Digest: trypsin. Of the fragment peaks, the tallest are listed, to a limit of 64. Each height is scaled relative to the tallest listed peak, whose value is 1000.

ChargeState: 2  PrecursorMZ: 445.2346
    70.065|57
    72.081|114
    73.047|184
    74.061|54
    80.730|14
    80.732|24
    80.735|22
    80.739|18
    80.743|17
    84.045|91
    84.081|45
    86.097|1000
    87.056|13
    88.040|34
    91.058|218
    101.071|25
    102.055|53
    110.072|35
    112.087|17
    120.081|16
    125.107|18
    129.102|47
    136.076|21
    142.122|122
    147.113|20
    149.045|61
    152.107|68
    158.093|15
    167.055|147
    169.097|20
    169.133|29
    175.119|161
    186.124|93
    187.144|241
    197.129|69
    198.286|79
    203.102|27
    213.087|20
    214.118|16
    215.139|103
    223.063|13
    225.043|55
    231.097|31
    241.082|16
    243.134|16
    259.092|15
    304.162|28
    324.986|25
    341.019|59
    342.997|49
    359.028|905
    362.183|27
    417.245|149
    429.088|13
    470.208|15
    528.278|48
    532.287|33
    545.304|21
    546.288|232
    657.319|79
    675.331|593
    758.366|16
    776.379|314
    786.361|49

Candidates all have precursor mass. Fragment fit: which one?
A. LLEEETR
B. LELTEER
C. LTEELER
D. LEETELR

Option C.

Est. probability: 0.99
Peak annotations: 74.06 (immonium T), 84.05 (immonium E-18), 86.10 (immonium L/I), 102.06 (immonium E), 112.09 (immonium R-17), 158.09 (y1-17), 175.12 (y1), 187.14 (a2), 197.13 (b2-18), 203.10 (internal TE-28), 213.09 (internal TE-18), 215.14 (b2), 231.10 (internal TE), 241.08 (internal EE-18), 243.13 (internal EL), 259.09 (internal EE), 304.16 (y2), 417.25 (y3), 528.28 (y4-18), 546.29 (y4), 657.32 (y5-18), 675.33 (y5), 758.37 (y6-18), 776.38 (y6)